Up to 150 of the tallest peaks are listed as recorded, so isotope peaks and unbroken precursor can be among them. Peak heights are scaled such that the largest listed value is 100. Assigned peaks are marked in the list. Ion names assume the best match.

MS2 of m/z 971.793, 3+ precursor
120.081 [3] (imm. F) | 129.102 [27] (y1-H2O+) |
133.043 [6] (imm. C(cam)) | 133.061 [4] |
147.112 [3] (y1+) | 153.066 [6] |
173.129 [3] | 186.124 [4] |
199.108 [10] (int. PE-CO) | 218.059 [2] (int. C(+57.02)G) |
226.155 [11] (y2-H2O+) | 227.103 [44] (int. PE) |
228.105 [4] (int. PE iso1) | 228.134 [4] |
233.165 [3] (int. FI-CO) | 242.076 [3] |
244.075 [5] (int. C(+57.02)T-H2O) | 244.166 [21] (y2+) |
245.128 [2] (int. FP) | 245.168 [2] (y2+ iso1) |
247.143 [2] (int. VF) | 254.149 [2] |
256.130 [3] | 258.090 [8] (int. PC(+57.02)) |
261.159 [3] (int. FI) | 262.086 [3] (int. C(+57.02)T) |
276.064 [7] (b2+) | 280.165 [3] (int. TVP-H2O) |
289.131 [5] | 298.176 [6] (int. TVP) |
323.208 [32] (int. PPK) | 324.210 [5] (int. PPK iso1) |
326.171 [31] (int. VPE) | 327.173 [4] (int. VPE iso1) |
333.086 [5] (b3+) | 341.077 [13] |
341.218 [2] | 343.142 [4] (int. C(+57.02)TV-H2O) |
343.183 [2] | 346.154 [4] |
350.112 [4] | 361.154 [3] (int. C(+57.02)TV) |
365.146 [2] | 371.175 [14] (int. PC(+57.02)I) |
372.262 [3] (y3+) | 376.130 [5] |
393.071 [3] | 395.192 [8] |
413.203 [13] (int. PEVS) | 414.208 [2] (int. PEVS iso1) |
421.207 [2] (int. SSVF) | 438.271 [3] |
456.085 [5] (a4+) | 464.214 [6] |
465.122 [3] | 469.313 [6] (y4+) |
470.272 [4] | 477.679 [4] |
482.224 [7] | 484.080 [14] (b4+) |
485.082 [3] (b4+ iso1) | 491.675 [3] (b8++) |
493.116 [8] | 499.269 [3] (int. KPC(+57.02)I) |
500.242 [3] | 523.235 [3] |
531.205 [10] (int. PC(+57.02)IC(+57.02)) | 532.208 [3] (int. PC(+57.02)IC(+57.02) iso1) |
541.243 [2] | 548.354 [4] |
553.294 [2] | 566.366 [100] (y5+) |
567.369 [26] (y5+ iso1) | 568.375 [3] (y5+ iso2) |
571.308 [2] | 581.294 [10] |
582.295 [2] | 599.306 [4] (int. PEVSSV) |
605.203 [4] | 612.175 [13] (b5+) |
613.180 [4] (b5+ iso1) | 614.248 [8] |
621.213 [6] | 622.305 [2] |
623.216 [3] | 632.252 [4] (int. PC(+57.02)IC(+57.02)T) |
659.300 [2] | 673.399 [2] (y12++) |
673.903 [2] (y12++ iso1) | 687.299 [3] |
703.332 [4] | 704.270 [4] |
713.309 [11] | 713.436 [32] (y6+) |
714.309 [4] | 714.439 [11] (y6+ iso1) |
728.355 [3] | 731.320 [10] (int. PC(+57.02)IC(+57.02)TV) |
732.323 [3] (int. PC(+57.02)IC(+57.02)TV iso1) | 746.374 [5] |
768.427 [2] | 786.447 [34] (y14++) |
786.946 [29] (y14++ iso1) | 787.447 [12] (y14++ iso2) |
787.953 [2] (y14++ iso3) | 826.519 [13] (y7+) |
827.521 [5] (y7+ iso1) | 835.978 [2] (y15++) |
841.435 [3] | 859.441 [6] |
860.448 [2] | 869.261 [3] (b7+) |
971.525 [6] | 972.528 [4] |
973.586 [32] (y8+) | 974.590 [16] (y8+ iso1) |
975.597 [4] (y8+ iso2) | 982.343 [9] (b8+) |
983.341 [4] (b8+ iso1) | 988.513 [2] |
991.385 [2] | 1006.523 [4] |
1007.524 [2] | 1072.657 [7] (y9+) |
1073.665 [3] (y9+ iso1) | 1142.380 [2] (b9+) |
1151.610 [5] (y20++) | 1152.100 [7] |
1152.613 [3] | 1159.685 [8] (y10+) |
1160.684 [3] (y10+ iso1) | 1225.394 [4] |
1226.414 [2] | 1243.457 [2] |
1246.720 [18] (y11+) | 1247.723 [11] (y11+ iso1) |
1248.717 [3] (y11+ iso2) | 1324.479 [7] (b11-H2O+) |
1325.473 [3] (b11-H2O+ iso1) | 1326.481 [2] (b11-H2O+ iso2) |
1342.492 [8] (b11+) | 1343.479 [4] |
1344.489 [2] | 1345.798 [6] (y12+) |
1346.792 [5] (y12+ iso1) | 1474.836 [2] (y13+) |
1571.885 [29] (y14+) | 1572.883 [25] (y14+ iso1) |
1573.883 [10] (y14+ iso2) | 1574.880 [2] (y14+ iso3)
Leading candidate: DC(+57.02)GC(+47.98)KPC(+57.02)IC(+57.02)TVPEVSSVFIFPPKPK
Posterior probability: 0.90
Modifications: carbamidomethylation on C2, trioxidation on C4, carbamidomethylation on C7 and carbamidomethylation on C9; Chemical formula: C127H201N31O39S4; Monoisotopic mass: 2912.3581 Da; Matched intensity: 77%; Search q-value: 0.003; Order taken from the database: D1-C2, P6-C7

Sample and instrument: The sample analysed here came from Homo sapiens. The sample: strain: HEK293T; material: cell lysate; extract: anti-FLAG immunoprecipitate, 3×FLAG peptide eluate; time: 48 h after transfection. Enzyme used for proteolysis: trypsin. Acquisition: HCD on Q Exactive HF.